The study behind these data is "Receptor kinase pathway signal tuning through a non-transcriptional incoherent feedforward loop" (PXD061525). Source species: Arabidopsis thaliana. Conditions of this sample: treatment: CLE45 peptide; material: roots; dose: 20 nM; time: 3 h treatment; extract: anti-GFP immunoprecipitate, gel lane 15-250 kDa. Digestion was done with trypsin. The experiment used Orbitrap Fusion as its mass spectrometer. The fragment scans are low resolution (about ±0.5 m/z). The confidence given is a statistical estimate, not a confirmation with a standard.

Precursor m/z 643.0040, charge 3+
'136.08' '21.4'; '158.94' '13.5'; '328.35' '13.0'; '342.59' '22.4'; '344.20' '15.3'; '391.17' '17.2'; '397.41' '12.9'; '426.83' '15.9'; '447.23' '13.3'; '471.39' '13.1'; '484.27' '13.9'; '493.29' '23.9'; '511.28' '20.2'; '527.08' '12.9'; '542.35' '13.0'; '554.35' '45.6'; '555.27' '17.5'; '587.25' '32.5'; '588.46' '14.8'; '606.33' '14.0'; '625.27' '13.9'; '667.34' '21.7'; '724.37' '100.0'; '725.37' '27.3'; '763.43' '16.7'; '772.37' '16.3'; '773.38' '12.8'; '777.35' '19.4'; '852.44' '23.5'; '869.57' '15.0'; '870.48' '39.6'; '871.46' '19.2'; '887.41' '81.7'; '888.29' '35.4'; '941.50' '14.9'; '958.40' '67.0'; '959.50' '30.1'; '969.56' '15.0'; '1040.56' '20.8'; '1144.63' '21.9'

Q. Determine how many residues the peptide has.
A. Residue count: 17.

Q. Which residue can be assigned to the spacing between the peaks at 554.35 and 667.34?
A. The difference is 112.99, which corresponds to leucine or isoleucine (L/I), residue mass 113.08.

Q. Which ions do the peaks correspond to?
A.
391.17,y3
554.35,y4
667.34,y5
724.37,y6
887.41,y7
958.40,y8
1144.63,y10
587.25,b5
342.59,b6(2+)
870.48,b8
969.56,b9
1040.56,b10
852.44,b8-18
426.83,b8-18(2+)
136.08,imm Y
555.27,y4 iso1
725.37,y6 iso1
871.46,b8 iso1
888.29,y7 iso1
959.50,y8 iso1

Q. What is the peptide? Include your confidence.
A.
#1 MKVEVPVSVAYGLYSER, firm

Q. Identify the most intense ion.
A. Peak at m/z 724.37, assigned y6: the last 6 residues (GLYSER), charge 1+.